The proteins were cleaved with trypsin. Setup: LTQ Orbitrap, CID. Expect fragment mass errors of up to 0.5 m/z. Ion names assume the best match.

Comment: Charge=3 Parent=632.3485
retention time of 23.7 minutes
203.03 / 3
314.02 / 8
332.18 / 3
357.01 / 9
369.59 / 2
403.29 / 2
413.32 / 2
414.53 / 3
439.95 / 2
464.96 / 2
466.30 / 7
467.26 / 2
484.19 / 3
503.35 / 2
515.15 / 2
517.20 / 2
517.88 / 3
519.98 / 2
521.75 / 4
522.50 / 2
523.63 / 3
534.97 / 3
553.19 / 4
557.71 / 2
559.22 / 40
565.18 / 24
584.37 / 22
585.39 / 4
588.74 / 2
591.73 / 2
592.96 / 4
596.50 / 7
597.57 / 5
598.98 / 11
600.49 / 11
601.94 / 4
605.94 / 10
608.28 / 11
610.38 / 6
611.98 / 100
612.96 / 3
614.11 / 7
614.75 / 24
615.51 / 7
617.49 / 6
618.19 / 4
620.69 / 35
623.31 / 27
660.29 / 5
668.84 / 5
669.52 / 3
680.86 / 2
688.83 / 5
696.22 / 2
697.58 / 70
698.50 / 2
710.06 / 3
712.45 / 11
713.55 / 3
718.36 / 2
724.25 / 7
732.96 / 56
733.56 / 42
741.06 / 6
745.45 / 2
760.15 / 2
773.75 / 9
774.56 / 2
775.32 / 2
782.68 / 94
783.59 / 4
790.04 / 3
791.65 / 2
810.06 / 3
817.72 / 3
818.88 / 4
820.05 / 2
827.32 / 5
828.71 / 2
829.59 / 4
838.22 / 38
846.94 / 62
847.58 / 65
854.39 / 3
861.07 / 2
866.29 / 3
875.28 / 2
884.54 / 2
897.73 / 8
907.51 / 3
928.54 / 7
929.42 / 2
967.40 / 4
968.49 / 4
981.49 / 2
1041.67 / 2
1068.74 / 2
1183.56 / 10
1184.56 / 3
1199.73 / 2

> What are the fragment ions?
y(15)++ (782.68), y(13)++ (697.58), y(16)++ (846.94), y(14)++ (732.96), b(6) (559.22), y(16)+++ (565.18), y(5) (584.37), y(11)++ (600.49), y(6) (712.45), y(17)+++ (598.98), b(12) (1183.56), y(15)-H2O++ or y(15)-NH3++ (773.75), y(6)++ or y(3)-NH3 (357.01), b(3)-H2O (314.02), y(8) (928.54), y(12)++ (668.84), b(10) (967.40), y(5) iso1 (585.39), b(2) (203.03), y(6) iso1 (713.55), b(9) (854.39), b(3) (332.18), b(12) iso1 (1184.56), y(8) iso1 (929.42), y(9) (1041.67), y(11) (1199.73)

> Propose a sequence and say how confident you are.
1. TTEVAGHSAITDKPINLK 99%